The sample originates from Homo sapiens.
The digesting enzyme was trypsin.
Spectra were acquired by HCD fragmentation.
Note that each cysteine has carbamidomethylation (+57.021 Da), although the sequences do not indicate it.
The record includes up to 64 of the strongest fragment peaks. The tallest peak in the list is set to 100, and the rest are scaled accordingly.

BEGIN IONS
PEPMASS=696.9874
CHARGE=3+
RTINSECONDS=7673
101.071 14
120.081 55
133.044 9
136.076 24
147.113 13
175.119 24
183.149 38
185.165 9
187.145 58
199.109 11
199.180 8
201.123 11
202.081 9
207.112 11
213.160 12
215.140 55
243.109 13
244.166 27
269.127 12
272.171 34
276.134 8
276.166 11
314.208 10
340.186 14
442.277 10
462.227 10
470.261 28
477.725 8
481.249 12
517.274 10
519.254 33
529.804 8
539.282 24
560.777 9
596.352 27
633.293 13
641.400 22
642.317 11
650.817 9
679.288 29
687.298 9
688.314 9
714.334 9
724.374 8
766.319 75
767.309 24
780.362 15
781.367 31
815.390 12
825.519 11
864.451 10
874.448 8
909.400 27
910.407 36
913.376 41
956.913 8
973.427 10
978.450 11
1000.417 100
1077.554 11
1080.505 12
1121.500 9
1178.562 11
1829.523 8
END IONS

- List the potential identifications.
  QNLFQTGSNVSFSCGGETR
Certainty: 0.99
Could also be: none in contention

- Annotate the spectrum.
  a(1) = 101.071, F immonium = 120.081, C(cam) immonium = 133.044, y(1) = 175.119, b(2) = 243.109, y(2) = 276.166, y(4) = 462.227, y(5) = 519.254, y(6) = 679.288, y(7) = 766.319, y(8) = 913.376, b(9)-NH3 = 973.427, y(9) = 1000.417

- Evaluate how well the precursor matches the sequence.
  Calc. m/z 696.9850, error +3.5 ppm.